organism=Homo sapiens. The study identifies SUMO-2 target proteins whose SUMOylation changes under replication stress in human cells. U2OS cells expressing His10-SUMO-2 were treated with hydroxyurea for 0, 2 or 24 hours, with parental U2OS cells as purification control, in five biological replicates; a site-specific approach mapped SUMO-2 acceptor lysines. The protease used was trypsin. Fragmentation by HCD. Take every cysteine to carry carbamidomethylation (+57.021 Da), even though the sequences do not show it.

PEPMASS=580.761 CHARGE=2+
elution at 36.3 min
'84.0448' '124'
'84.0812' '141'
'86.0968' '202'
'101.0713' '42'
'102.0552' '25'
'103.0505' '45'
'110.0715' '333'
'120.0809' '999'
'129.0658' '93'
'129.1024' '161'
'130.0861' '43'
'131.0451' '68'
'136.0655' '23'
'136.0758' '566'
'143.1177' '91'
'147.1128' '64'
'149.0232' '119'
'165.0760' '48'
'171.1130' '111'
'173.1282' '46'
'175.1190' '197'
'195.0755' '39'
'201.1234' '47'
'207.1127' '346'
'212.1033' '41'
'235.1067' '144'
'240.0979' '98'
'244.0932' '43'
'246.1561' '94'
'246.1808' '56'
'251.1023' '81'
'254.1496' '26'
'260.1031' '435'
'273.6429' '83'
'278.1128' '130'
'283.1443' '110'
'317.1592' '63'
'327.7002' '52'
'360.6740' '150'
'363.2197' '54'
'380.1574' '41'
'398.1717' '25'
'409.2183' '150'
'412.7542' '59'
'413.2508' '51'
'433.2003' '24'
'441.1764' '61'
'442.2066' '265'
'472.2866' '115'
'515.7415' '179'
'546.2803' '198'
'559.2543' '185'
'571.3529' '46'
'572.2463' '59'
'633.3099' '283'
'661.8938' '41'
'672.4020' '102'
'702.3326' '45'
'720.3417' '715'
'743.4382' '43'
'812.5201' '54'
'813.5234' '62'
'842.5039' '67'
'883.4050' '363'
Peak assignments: 175.12: y1, 246.16: y2, 409.22: y3, 546.28: y4, 273.64: y4²⁺, 633.31: y5, 317.16: y5²⁺, 720.34: y6, 360.67: y6²⁺, 883.41: y7, 442.21: y7²⁺, 515.74: y8²⁺, 131.05: b1, 278.11: b2, 441.18: b3, 702.33: y6-H2O, 433.20: y7-H2O²⁺, 260.10: b2-H2O, 103.05: a1, 572.25: parent-NH3²⁺, 207.11: internal YA-CO, 235.11: internal YA, 251.10: internal YS, 380.16: internal FYS-H2O, 398.17: internal FYS, 110.07: H immonium, 120.08: F immonium, 136.08: Y immonium
Best candidate: [+43.0058]-SFYSSHYAR
Confidence: almost certain, 99%
Elemental formula: C52H69N15O16; Explained intensity: 69%; Bonds covered: 8 of 8